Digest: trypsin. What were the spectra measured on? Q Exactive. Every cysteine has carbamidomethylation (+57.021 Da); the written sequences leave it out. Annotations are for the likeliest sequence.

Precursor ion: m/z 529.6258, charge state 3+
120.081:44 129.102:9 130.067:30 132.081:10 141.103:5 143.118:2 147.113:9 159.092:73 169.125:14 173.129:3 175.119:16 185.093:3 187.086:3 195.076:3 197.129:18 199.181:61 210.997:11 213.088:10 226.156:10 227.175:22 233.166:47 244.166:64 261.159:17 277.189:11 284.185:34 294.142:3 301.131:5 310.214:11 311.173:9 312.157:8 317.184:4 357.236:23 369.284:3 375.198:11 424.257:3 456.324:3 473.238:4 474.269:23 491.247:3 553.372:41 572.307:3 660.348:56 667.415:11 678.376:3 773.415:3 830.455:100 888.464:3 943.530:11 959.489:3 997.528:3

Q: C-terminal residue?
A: Lysine, symbol K.

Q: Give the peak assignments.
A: Imm-F (120.08); y1-18 (129.10); y1 (147.11); Imm-W (159.09); y2-18 (226.16); a2 (233.17); y2 (244.17); b2 (261.16); y5(2+) (277.19); int. PVL (310.21); int. NPV (311.17); int. NPVL (424.26); y4 (456.32); b4-18 (473.24); b4 (491.25); y5 (553.37); b5-18 (572.31); y6 (667.42)

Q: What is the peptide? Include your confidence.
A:
  FIETVGSWNPVLPK: high
Apparently also in the isolation window: LLGLWVAER, 2+, precursor 528.81. Ions: y1 (175.12); b2 (227.18); y3 (375.20); y4 (474.27); y5 (660.35); y7 (830.46)